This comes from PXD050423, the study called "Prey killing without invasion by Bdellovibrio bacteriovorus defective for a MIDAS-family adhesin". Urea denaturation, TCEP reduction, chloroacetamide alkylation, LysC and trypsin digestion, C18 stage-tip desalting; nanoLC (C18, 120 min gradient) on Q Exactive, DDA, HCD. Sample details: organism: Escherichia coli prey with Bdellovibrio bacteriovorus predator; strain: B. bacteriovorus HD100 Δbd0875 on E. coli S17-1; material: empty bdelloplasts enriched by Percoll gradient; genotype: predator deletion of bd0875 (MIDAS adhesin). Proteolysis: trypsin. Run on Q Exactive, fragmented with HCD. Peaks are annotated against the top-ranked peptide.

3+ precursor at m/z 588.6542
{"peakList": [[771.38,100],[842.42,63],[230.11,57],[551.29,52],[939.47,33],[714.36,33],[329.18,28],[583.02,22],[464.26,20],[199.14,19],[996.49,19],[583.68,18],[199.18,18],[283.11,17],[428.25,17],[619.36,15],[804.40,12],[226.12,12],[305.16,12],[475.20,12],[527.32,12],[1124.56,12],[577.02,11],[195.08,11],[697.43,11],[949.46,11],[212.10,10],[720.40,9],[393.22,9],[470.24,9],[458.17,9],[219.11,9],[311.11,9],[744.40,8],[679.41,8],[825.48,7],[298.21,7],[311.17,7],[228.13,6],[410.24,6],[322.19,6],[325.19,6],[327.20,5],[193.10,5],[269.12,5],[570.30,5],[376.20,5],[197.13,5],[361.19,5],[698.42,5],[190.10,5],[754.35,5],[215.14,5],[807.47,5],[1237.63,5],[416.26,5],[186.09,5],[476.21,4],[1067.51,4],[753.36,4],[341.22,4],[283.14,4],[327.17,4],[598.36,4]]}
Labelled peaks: y7+ (771.38), y8+ (842.42), b2+ (230.11), y5+ (551.29), y9+ (939.47), y6+ (714.36), b3+ (329.18), y4+ (464.26), int VV (199.14), y10+ (996.49), b4+ (428.25), int AGP (226.12), y2-NH3+ (305.16), b5+ (527.32), y12+ (1124.56), b7+ (697.43), b2-H2O+ (212.10), y3+ (393.22), y9++ (470.24), int AF (219.11), b7-H2O+ (679.41), b9+ (825.48), int VVV (298.21), b3-H2O+ (311.17), int QV (228.13), b4-H2O+ (410.24), y2+ (322.19), int QVV (327.20), y3-NH3+ (376.20), y7-NH3+ (754.35), b9-H2O+ (807.47), y13+ (1237.63), int GAG (186.09), y7-H2O+ (753.36), int VLGA (341.22), int GAGP (283.14)
Sequence: TQVVVLGAGPAGYSAAFR
Match probability: 99%
Competing matches: n/a
Modified residues: none
Chemical formula: C80H126N22O23
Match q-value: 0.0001
Precursor neutral mass: 1762.941 Da